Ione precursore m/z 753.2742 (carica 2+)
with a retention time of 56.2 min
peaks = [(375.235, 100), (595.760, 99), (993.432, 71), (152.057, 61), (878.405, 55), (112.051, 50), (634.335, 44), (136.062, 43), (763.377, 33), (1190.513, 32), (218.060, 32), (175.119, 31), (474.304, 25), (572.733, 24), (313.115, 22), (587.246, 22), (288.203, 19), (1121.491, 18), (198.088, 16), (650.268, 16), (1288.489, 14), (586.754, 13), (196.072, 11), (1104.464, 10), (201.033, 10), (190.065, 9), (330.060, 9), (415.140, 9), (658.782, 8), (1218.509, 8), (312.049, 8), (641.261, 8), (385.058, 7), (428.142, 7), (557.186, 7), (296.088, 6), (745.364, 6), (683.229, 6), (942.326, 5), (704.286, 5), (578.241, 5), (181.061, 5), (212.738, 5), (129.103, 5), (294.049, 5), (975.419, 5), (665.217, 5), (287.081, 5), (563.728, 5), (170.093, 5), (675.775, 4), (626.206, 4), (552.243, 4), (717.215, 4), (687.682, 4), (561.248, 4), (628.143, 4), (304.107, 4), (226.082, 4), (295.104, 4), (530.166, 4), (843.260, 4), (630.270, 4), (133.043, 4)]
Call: GC(+57.02)S(+79.97)QDDEC(+57.02)VSLR - near certain
Calculated mass: 1504.5324 Da | Explained intensity: 60% | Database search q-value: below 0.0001 | Organism: Homo sapiens | Neutral mass: 1504.534 Da | Order not shown by the fragments: G1-C2
Labelled peaks: 133.043 immonium C(cam); 175.119 y1; 190.065 a2; 218.060 b2; 287.081 b3-H3PO4; 288.203 y2; 375.235 y3; 385.058 b3; 415.140 b4-H3PO4; 474.304 y4; 530.166 b5-H3PO4; 552.243 y9-H2O²⁺; 561.248 y9²⁺; 595.760 y10-H3PO4²⁺; 628.143 b5; 634.335 y5; 675.775 y11-H3PO4²⁺; 704.286 precursor-H3PO4²⁺; 745.364 y6-H2O; 763.377 y6; 878.405 y7; 975.419 y8-H2O; 993.432 y8; 1104.464 y9-NH3; 1121.491 y9; 1190.513 y10-H3PO4; 1288.489 y10

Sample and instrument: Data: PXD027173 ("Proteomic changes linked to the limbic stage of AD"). Sample species: Homo sapiens. The sample: material: brain tissue, entorhinal cortex; clinical group: Alzheimer's disease (Braak stage III-IV); extract: Fe(III)-IMAC phosphopeptide enrichment. Digested with trypsin. MS2 spectra: HCD, acquired on Q Exactive HF.